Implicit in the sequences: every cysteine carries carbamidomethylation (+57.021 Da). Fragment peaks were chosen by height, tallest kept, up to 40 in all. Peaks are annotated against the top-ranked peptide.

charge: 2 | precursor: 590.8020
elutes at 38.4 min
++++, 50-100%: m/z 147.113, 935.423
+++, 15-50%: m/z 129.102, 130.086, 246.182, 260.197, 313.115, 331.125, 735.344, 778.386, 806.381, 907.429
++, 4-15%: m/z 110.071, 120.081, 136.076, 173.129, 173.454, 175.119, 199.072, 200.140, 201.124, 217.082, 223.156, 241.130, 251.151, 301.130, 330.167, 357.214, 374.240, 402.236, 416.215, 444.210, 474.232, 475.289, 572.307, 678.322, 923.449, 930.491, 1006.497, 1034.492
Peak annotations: {"935.42": "b9", "147.11": "y1", "907.43": "a9", "129.10": "y1-H2O", "806.38": "b8", "130.09": "y1-NH3", "246.18": "y2", "735.34": "b7", "778.39": "a8", "1006.50": "a10", "1034.49": "b10", "357.21": "y3-H2O", "217.08": "internal SE", "474.23": "b4", "199.07": "internal SE-H2O", "241.13": "b2-NH3", "678.32": "b6", "923.45": "y9", "120.08": "imm(F)"}
Plausible peptides:
* TRSEGFGAEVK	high
Formula: C50H81N15O18
Theoretical neutral mass: 1179.5884 Da
Explained intensity: 67%
Species: Fusobacterium nucleatum

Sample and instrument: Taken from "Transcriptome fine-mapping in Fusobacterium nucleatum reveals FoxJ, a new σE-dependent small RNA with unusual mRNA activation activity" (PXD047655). The sample was obtained from Fusobacterium nucleatum subsp. nucleatum ATCC 23726. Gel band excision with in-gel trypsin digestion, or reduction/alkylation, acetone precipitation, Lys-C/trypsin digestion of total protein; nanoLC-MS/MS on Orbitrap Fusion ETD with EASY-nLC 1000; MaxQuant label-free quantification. Sample details: strain: ATCC 23726; material: cells; genome: NZ_CP028109.1. Proteins were proteolysed with trypsin. Acquisition: HCD on Orbitrap Fusion.